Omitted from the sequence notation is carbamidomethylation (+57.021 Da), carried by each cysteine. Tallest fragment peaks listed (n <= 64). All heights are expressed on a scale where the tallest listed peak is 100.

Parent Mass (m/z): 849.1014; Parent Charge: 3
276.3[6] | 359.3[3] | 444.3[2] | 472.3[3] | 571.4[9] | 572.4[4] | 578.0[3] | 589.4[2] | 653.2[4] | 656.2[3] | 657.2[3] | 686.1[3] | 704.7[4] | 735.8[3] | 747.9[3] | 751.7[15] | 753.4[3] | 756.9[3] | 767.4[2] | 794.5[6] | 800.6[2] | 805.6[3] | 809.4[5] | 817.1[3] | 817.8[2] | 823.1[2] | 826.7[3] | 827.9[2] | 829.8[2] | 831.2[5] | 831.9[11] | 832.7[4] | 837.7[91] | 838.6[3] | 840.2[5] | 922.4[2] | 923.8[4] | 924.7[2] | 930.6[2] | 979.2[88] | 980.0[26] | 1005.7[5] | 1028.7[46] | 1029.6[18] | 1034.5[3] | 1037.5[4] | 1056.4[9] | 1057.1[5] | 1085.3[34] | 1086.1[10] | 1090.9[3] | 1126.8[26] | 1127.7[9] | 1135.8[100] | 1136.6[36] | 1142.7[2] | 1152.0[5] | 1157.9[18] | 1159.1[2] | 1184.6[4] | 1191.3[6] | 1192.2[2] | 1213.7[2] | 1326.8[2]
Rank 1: FQTIVPSVYAIGDCIQGPMLAHK
Confidence in the match: good, 90%
Mass error: -1.8 ppm
Bond coverage: 7 of 22
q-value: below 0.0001
Measured neutral mass: 2544.282 Da
Order not fixed by the main ion series: F1-Q2, P6-V8, Y9-I11, G12-Q16, G17-K23
Fragment ions:
276.3 b2
359.3 b3-H2O
472.3 b4-H2O
571.4 b5-H2O
589.4 b5
751.7 y21-H2O^3+ or y21-NH3^3+
753.4 y7
767.4 b14-H2O^2+
837.7 y15^2+
979.2 y18^2+
1028.7 y19^2+
1085.3 y20^2+
1126.8 y21-H2O^2+
1135.8 y21^2+
1326.8 y12

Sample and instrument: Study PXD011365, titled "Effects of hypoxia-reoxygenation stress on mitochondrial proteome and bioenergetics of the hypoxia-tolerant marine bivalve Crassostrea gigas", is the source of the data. Sample: Magallana gigas. Experimental condition: material: gill mitochondria; extract: phosphoprotein-enriched mitochondrial proteins. Digestion: trypsin. Fragment tolerance: 0.5 m/z.